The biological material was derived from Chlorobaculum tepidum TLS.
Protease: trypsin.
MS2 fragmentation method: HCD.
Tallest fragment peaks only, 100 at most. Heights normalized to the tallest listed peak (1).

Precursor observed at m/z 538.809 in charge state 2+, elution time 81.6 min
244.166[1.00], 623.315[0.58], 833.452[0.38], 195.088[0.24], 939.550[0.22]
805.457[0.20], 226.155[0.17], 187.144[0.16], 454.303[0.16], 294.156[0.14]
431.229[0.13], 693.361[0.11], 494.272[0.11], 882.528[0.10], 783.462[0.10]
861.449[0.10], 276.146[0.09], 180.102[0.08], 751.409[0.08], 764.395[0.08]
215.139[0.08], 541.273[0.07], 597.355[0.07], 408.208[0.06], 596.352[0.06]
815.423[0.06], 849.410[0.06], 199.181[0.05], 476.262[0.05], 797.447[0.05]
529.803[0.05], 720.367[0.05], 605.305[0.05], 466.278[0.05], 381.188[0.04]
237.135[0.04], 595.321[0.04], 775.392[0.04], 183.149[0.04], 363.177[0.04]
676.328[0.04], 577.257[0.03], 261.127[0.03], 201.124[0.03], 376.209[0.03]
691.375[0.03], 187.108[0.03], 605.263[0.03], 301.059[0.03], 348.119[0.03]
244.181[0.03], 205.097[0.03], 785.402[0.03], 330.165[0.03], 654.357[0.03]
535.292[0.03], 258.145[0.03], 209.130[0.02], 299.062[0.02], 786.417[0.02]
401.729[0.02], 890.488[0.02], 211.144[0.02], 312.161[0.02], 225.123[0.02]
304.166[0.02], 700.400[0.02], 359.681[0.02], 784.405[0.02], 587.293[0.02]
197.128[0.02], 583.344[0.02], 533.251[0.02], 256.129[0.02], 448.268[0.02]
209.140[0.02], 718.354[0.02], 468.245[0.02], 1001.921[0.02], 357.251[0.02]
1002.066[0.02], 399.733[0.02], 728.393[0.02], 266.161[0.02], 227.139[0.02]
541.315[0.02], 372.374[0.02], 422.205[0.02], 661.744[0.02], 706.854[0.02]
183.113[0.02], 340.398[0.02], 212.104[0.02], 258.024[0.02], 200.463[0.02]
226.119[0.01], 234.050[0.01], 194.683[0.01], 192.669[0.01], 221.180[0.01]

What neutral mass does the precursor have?
From (m/z − 1.00728) × 2 we get 1075.603 Da.

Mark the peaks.
y2 +PK 244.166; y3 +L 357.251; y4 +P 454.303; y5 +E 583.344; y7 +SI 783.462; y8 +V 882.528; y9 +G 939.550; b2 +HG 195.088; b3 +V 294.156; b4 +S 381.188; b5 +I 494.272; b6 +E 623.315; b6(2+) 312.161; b7 +P 720.367; b8 +L 833.452; y2-H2O 226.155; y2-NH3 227.139; b3-H2O 276.146; b4-H2O 363.177; b5-H2O 476.262; b6-H2O 605.305; a3 266.161; a5 466.278; a6 595.321; a8 805.457; precursor-H2O(2+) 529.803; int(SI-H2O) 183.113; int(PL-CO) 183.149; int(VS) 187.108; int(SI) 201.124; int(PL) 211.144; int(SIE) 330.165

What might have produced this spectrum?
#1 HGVSIEPLPK | 99%
Likely co-fragmented peptide: FGVVVTEGDR, 2+, precursor 539.78. Ions: b2 205.097; b3 304.166; y5 577.257; y6 676.328; y7 775.392